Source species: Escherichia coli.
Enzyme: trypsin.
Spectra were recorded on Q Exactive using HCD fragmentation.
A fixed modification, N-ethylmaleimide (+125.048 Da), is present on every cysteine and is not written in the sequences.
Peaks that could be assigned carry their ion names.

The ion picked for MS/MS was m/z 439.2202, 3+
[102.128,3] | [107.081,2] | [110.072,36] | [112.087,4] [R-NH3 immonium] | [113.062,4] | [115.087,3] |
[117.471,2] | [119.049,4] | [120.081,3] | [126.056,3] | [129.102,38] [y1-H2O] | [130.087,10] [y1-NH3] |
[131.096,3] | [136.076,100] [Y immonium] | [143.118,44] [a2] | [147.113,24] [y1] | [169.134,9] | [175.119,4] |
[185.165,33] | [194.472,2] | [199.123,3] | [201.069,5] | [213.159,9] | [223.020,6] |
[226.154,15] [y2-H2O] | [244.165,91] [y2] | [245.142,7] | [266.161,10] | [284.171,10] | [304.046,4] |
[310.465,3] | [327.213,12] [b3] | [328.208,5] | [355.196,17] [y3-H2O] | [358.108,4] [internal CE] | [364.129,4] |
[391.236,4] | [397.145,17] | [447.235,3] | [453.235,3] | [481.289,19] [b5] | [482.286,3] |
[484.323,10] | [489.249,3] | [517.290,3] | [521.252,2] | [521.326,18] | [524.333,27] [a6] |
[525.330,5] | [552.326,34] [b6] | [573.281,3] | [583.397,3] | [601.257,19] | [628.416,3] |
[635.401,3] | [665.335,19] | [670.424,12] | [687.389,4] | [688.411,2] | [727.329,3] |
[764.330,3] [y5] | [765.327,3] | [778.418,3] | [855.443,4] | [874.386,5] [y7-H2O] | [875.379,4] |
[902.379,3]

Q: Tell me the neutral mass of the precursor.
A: From (m/z − 1.00728) × 3 we get 1314.639 Da.

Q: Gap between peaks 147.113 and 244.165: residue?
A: Observed difference: 97.052. Matching residue: proline (P). Residue mass: 97.053.

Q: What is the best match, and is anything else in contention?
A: GIRPGAYCEPK (high, 99%)

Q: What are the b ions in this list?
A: b3, b5 and b6.